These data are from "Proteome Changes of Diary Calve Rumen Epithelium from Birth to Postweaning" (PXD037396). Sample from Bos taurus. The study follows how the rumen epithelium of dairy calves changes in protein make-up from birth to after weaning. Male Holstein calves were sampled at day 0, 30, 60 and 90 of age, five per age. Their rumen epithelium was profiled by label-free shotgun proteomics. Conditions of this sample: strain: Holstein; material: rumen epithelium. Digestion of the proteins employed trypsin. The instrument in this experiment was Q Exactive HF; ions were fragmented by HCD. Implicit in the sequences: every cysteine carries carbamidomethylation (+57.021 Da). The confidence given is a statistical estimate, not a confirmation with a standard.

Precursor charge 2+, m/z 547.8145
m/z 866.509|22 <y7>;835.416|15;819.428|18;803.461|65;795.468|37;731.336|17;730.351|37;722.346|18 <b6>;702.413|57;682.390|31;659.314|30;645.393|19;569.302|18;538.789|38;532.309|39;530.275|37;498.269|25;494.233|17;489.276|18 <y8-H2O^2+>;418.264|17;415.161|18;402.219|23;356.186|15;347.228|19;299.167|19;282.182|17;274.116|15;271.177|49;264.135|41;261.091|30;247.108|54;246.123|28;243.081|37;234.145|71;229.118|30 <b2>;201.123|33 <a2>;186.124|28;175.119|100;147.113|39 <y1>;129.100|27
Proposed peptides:
* VELNHELIK	highly likely
Elemental formula: C49H83N13O15 | Precursor mass error: +1.2 ppm | From protein: E3 ubiquitin/ISG15 ligase TRIM25 (TRIM25, A6QLA8) | Taxon: Bos taurus
Probably mixed in: QYTGINAISK, 2+, precursor 547.79. Ions: y2 234.145, y3 347.228, y4 418.264, y5 532.309, y6 645.393, y7 702.413, y8 803.461